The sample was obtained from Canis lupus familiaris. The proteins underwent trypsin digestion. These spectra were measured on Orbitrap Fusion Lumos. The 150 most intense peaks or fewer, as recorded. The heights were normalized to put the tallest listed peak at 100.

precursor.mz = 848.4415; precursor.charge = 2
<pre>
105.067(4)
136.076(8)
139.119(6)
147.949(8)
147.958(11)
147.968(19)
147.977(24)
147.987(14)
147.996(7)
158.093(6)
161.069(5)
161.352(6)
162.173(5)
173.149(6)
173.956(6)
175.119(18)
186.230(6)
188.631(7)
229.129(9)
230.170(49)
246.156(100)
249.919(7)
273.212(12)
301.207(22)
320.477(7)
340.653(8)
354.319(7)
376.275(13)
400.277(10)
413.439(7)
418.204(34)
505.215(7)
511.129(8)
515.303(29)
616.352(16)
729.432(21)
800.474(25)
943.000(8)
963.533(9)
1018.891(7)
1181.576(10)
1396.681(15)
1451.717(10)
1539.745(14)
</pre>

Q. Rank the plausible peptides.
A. [TMT6plex]-AVDTLAYLSDGDAR - confident

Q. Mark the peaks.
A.
136.076: immonium Y
158.093: y1-NH3
175.119: y1
229.129: y2-NH3
230.170: intact tag
246.156: y2
273.212: a1
301.207: b1
400.277: b2
418.204: y4
515.303: b3
616.352: b4
729.432: b5
800.474: b6
963.533: b7
1181.576: y11